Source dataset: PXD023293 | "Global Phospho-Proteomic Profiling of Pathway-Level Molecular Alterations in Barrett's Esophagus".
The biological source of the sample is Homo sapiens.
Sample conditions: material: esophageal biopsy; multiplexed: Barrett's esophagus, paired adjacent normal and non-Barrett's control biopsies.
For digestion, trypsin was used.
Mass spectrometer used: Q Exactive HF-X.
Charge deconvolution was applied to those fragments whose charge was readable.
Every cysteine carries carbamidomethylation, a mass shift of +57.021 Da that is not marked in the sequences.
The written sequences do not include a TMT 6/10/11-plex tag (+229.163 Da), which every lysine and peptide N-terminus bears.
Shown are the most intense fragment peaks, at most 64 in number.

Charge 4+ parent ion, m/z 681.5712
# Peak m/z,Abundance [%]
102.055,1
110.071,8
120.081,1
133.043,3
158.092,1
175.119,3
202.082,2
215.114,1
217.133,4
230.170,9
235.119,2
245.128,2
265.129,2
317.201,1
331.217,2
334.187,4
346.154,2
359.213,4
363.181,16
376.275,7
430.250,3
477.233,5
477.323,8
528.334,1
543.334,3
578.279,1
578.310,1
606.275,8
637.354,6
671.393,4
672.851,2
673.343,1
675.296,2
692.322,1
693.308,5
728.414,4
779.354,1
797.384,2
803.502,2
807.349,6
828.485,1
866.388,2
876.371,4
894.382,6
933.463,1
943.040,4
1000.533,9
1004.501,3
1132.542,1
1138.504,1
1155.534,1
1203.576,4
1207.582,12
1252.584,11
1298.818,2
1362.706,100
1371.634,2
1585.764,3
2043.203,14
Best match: SCESNSPFPVHPGTAECCTK
How sure: very strong, 99%
Chemical formula: C108[13C]8H181N29[15N]2O38S3
Calculated monoisotopic mass: 2722.2555 Da
Precursor error: +0.1 ppm
Matched intensity: 34%
Cleavages seen: 13 of 19
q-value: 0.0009
From protein: Vitamin D-binding protein (GC, P02774)
Residues: 95-114
Precursor neutral mass: 2722.256 Da
Residues whose order the peaks leave open: P7-F8, P9-H11, G13-E16
Identified fragments: 376.28 -> y1 | 477.32 -> y2 | 637.35 -> y3 | 797.38 -> y4 | 1155.53 -> y8 | 1252.58 -> y9 | 1585.76 -> y12 | 317.20 -> b1 | 477.23 -> b2 | 606.28 -> b3 | 693.31 -> b4 | 807.35 -> b5 | 894.38 -> b6 | 1138.50 -> b8 | 1371.63 -> y10-18 | 675.30 -> b4-18 | 876.37 -> b6-18 | 779.35 -> a5 | 866.39 -> a6 | 334.19 -> int. PVH | 578.31 -> int. PFPVH | 102.06 -> imm. E | 110.07 -> imm. H | 120.08 -> imm. F | 133.04 -> imm. C(cam) | 230.17 -> intact tag